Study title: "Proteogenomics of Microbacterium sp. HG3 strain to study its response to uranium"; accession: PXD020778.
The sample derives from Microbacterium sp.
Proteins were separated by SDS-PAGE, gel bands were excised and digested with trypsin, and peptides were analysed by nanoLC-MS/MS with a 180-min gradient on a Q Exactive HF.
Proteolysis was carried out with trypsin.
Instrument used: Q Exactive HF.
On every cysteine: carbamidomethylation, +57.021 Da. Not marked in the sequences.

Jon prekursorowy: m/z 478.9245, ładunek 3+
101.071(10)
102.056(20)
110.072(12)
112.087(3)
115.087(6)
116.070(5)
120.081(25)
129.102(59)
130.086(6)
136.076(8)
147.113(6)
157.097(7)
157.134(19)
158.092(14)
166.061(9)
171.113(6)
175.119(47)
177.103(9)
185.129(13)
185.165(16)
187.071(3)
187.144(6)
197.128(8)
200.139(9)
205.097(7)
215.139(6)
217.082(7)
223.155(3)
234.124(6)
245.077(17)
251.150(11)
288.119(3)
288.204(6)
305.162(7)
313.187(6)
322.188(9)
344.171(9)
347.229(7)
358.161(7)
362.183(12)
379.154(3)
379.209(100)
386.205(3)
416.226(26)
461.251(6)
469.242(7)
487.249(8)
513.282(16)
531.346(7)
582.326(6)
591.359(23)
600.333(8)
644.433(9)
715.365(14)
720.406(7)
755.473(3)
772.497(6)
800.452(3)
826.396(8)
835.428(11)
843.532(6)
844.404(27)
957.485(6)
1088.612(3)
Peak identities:
m/z 175.119: y1 +R
m/z 322.188: y2 +F
m/z 379.209: y3 +G
m/z 591.359: y5 +IV
m/z 720.406: y6 +E
m/z 835.428: y7 +D
m/z 200.139: b2 +AK
m/z 386.205: b4 +GE
m/z 487.249: b5 +T
m/z 600.333: b6 +I
m/z 715.365: b7 +D
m/z 844.404: b8 +E
m/z 957.485: b9 +I
m/z 158.092: y1-NH3
m/z 305.162: y2-NH3
m/z 362.183: y3-NH3
m/z 461.251: y4-NH3
m/z 469.242: b5-H2O
m/z 582.326: b6-H2O
m/z 826.396: b8-H2O
m/z 129.102: int(VG-CO)
m/z 157.097: int(VG)
m/z 177.103: int(GF-CO)
m/z 187.071: int(GE)
m/z 187.144: int(TI-CO)
m/z 197.128: int(TI-H2O)
m/z 205.097: int(GF)
m/z 215.139: int(TI)
m/z 217.082: int(DE-CO)
m/z 245.077: int(DE)
m/z 288.119: int(GET)
m/z 358.161: int(IDE)
m/z 102.056: E immonium
m/z 112.087: R-NH3 immonium
m/z 120.081: F immonium
Suggested sequence: AKGETIDEIVGFR
Probability correct: 0.95
Modified residues: none; Chemical formula: C63H103N17O21; Mass error: +0.2 ppm; Bond coverage: 10 of 12; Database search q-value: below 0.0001; Precursor neutral mass: 1433.752 Da